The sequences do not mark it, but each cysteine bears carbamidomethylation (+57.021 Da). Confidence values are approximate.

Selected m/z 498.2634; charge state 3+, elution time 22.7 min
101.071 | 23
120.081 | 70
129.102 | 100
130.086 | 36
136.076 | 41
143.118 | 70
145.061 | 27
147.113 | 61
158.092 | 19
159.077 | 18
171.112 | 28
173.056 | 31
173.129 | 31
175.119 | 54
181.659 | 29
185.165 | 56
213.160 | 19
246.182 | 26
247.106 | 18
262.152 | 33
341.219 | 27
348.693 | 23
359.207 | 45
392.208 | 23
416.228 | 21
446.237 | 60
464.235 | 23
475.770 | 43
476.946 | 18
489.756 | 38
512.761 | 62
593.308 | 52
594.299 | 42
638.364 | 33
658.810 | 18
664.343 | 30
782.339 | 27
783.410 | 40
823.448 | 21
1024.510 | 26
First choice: VAAVQPPEEGPS(+27.99)RK
P(correct): 35%
Competing matches: something unlisted (prob. 65%)
Fragment assignments:
- immonium Q, 101.071
- y1-H2O, 129.102
- y1-NH3, 130.086
- a2, 143.118
- y1, 147.113
- b2, 171.112
- b4, 341.219
- y8++, 464.235
- y9++, 512.761
- y9, 1024.510

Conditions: Organism of origin: Mus musculus. Recorded for this sample: material: keratinocytes; genotype: Cre-inducible TurboID-MAP3K1 transgenic. Digest: trypsin. These are HCD spectra acquired on Orbitrap Eclipse.